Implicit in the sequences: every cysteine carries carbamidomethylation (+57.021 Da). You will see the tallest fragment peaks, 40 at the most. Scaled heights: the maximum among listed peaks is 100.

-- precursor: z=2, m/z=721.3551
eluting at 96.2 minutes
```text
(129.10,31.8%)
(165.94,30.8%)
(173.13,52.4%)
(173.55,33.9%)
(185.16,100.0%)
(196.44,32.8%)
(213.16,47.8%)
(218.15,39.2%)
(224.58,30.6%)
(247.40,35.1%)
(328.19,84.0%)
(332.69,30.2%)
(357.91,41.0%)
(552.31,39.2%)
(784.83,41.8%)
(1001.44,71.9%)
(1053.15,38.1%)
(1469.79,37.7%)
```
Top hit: LVDIPDMNYYAK
Confidence in the match: 90%
Calculated monoisotopic mass: 1440.6959 Da
Precursor mass error: -0.2 ppm
Bonds covered: 4 of 11
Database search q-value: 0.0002
Neutral mass: 1440.696 Da
Residues whose order the peaks leave open: L1-V2, P5-Y10, A11-K12
Peak labels:
mz,ion
185.16,a2
328.19,b3
1001.44,y8
213.16,b2
218.15,y2
129.10,y1-H2O

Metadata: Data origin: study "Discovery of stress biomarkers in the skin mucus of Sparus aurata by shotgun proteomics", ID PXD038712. The sample was prepared from Sparus aurata. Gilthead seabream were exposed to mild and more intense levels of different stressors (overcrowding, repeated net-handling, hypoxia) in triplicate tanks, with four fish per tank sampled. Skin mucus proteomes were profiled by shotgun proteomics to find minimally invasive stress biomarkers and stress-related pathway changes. The sample: material: skin mucus; treatment: hypoxia. Protein cleavage by trypsin. Acquisition was done on Q Exactive.